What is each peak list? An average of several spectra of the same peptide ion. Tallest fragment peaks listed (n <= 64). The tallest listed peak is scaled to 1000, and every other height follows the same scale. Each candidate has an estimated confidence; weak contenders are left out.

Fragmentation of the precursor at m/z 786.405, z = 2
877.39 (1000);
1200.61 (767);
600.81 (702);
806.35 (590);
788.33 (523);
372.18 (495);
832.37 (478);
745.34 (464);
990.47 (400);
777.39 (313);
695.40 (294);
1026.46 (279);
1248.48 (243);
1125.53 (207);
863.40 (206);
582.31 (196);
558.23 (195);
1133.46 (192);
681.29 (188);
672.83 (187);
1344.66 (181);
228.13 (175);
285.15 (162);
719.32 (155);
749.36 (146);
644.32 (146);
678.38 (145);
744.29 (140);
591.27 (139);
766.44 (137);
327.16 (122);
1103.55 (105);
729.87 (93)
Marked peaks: 228.13 b(2)+, 285.15 b(3)+, 372.18 b(4)+, 582.31 b(6)+, 591.27 y(5)+, 600.81 y(11)++, 644.32 y(12)++, 672.83 y(13)++, 678.38 b(7)-NH3+, 695.40 b(7)+, 719.32 y(6)+, 766.44 b(8)+, 777.39 precursor-H2O++, 788.33 y(7)-H2O+, 806.35 y(7)+, 877.39 y(8)+, 990.47 y(9)+, 1103.55 y(10)+, 1200.61 y(11)+, 1344.66 y(13)+
Candidates:
* NLGSPLIASQEEASR	99%
Modified residues: none | Cleavages seen: 9 of 14 | Order not fixed by the main ion series: N1-L2, E11-R15

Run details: The material is from Zea mays. Ions fragmented via CID.